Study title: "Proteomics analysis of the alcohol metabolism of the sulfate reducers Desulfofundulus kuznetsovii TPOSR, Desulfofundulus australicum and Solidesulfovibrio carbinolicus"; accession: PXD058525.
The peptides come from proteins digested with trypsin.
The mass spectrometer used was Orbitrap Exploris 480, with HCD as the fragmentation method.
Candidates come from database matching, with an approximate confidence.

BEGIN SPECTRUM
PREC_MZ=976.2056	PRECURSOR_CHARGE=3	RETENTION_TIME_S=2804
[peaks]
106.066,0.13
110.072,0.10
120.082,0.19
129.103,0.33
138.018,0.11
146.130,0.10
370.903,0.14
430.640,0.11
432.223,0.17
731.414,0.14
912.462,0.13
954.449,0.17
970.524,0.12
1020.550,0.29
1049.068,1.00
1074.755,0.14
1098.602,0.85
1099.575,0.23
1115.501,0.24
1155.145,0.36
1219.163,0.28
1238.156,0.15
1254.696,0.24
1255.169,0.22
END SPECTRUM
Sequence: TGFLAQLVGPTGFVLGNEPSPDRLATLR
Confidence in the match: low, 60%
Other candidates: none of these - low, 40%
Measured neutral mass: 2925.595 Da
Marked peaks: [(120.08, "imm(F)"), (731.41, "b7"), (970.52, "parent-17^3"), (1020.55, "y19^2"), (1049.07, "y20^2"), (1098.60, "y21^2"), (1155.15, "y22^2"), (1219.16, "y23^2"), (1254.70, "y11")]